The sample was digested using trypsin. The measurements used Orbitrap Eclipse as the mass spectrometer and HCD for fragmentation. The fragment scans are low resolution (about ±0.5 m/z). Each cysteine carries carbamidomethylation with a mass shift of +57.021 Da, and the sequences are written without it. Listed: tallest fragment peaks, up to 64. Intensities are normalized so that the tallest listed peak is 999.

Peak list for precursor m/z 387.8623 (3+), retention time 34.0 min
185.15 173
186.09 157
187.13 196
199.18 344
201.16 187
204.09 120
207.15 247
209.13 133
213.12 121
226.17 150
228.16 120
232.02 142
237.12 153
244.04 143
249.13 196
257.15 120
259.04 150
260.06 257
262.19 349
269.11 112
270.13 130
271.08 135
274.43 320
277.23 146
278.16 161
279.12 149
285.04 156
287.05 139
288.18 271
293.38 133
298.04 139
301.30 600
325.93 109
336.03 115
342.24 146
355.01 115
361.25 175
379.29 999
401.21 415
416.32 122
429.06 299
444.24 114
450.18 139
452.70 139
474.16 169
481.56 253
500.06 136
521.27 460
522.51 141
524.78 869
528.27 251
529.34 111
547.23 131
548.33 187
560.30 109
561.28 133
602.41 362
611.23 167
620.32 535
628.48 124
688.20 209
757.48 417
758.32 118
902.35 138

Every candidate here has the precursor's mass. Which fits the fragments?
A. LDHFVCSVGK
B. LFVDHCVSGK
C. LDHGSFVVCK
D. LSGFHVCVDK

D, that is, LSGFHVCVDK.

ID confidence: firm, 99%
Interpreted peaks: {"b2": 201.16, "y2": 262.19, "y3": 361.25, "y6++": 379.29, "b7++": 401.21, "y7++": 452.70, "y8++": 481.56, "y4": 521.27, "y9++": 524.78, "y5": 620.32, "y6": 757.48, "y6 M+1": 758.32}